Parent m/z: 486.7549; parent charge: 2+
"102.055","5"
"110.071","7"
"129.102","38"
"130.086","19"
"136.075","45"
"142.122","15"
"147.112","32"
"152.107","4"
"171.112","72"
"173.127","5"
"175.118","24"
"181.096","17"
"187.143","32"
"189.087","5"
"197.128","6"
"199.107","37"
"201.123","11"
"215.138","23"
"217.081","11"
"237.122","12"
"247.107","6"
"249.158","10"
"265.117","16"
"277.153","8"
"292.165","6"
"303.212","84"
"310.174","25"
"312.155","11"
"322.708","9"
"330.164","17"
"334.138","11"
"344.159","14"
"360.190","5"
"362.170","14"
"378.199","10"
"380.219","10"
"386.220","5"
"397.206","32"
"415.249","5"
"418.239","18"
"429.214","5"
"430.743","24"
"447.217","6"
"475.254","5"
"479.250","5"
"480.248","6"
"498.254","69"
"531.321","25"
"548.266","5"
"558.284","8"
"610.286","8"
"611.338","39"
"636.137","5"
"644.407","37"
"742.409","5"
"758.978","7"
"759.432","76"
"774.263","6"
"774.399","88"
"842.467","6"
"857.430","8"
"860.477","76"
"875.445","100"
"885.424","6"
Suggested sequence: PTYITSYK (high, 99%)
Bonds covered: 7 of 7 | From protein: UPF0297 protein GXM18_20580 (GXM18_20580, A0ABX6JEF4) | Neutral mass: 971.495 Da | Specificity: one end was not made by the enzyme
Assignments: 129.102 y_1-H2O; 130.086 y_1-NH3; 136.075 Y immonium; 147.112 y_1; 171.112 a_2; 181.096 b_2-H2O; 187.143 int(IT-CO); 189.087 int(TS); 197.128 int(IT-H2O); 199.107 b_2; 215.138 int(IT); 237.122 int(TY-CO); 247.107 int(TY-H2O); 249.158 int(YI-CO); 265.117 int(TY); 277.153 int(YI); 292.165 y_2-H2O; 310.174 y_2; 344.159 b_3-H2O; 360.190 int(TYI-H2O); 362.170 b_3; 378.199 int(TYI); 397.206 y_3; 475.254 b_4; 479.250 int(TYIT); 480.248 y_4-H2O; 498.254 y_4; 611.338 y_5; 774.399 y_6; 857.430 y_7-H2O; 875.445 y_7

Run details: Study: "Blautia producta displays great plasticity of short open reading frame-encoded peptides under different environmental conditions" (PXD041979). Organism of origin: Blautia producta ATCC 27340 = DSM 2950. Cleaved with trypsin. Fragment ions were generated by HCD.